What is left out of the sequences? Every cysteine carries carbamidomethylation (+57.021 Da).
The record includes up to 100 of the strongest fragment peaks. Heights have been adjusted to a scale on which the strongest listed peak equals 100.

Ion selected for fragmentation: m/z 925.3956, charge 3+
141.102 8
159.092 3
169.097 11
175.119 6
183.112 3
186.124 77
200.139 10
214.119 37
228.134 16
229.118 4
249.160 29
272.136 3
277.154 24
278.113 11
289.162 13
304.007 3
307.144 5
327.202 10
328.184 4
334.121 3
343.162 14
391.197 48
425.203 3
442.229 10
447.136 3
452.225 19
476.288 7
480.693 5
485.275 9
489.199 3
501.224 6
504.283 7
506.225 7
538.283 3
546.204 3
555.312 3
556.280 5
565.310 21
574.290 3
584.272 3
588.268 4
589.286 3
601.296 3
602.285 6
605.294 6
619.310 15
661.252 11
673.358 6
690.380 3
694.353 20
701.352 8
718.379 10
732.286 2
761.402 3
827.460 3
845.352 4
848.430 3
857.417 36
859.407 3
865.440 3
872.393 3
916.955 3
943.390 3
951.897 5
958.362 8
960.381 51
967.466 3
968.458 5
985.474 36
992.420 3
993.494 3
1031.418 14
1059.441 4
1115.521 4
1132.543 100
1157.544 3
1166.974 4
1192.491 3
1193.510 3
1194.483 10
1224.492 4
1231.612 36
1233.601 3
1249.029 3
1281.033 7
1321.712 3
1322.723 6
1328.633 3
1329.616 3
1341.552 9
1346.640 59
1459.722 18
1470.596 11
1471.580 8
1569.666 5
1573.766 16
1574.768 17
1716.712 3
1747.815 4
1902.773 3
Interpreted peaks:
Imm-W: 159.09
a2: 186.12
b2: 214.12
y2: 307.14
b3: 327.20
VLD internal: 328.18
b4-NH3: 425.20
b4: 442.23
DSED internal: 447.14
y7++: 480.69
y4: 501.22
y5: 661.25
b8: 872.39
y14-NH3++: 943.39
y14++: 951.90
y7: 960.38
y15-H2O++: 992.42
y8: 1031.42
y18++: 1166.97
y19-CH4SO++: 1192.49
y9: 1194.48
y19++: 1224.49
y20-CH4SO++: 1249.03
y20++: 1281.03
y10: 1341.55
y11: 1470.60
y12: 1569.67
y13: 1716.71
y14: 1902.77
Possible sequences: {"NVLDSEDVWM(ox)VEFYAP(ox)WCGHCK": "55%", "NVLDSEDVWM(ox)VEFYAPW(ox)CGHCK": "20%", "anything else": "25%"}

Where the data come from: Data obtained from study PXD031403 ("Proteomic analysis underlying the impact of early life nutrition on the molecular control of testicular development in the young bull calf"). The sample is from Bos taurus. The sample: material: testes parenchyma. The proteins were cleaved with trypsin. Instrument and fragmentation method: Q Exactive, HCD.